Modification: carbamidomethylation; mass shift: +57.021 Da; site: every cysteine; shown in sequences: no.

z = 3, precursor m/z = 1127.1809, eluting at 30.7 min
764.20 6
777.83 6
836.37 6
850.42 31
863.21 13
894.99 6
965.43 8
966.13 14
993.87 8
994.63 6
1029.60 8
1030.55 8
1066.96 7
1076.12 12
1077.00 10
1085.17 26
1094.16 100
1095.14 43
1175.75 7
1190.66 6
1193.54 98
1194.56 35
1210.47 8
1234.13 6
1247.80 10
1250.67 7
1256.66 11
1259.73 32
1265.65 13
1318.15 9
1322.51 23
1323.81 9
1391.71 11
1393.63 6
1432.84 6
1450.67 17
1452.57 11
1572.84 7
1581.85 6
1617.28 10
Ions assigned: y9 850.42, y12 +PFV 1193.54, y13 +E 1322.51, y14 +A 1393.63, y15 +G 1450.67, b7 863.21, b15(2+) 836.37, b17(2+) +EE 965.43, b18(2+) +G 993.87, b19(2+) +A 1029.60, b20(2+) +E 1094.16, b23(2+) +PFV 1265.65, b27(2+) 1452.57, b30(2+) +GNS 1581.85, b31(2+) +A 1617.28, b23-H2O(2+) 1256.66, b30-H2O(2+) 1572.84, b20-H2O(2+) or y22(2+) 1085.17, y12 isotope 1194.56
Leading candidate: SQM(+15.99)KQEDPYSSSSVTEEGAEPFVSSISGNSAK (90%)
Modified residues: oxidation on M3
Monoisotopic mass: 3378.5045 Da
Precursor mass error: +4.8 ppm
Backbone bonds with an ion: 10 of 31
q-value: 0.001

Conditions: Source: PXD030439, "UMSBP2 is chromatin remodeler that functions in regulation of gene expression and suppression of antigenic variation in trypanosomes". Taxon: Trypanosoma brucei. Sample conditions: material: cell lysate; treatment: affinity pull-down with TbUMSBP2 bait; extract: high-salt eluate, SDS-PAGE gel band, tryptic digest. Protease used: trypsin. The peptide ions were fragmented by CID; the mass spectrometer was LTQ Orbitrap. MS2 resolution: low (0.5 m/z tolerance).